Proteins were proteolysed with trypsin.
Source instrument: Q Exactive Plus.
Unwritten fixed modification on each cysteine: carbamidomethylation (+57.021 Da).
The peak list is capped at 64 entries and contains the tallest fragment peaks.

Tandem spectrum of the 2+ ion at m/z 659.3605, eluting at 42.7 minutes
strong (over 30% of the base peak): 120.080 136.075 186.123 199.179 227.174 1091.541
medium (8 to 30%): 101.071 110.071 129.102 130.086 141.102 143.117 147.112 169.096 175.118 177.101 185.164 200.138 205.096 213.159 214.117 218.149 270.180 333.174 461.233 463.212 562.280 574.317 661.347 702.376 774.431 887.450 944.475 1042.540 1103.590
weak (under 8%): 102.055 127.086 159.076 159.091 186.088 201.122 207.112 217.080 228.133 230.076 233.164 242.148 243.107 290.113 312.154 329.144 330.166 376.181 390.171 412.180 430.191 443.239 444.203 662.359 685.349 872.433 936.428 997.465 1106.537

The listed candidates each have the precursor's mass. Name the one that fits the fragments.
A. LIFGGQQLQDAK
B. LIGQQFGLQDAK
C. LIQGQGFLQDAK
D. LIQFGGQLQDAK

It is A, LIFGGQQLQDAK. Matched b and y ions: 10 for A, 7 for B, 7 for C and 8 for D.

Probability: 99%
Explained peaks: 147.112 = y1, 218.149 = y2, 333.174 = y3, 461.233 = y4, 574.317 = y5, 702.376 = y6, 887.450 = y8, 944.475 = y9, 1091.541 = y10, 227.174 = b2, 129.102 = y1-H2O, 130.086 = y1-NH3, 200.138 = y2-H2O, 201.122 = y2-NH3, 444.203 = y4-NH3, 685.349 = y6-NH3, 199.179 = a2, 177.101 = internal-FG-CO, 186.088 = internal-GQ, 205.096 = internal-FG, 242.148 = internal-QL, 243.107 = internal-GGQ, 101.071 = Imm-Q, 120.080 = Imm-F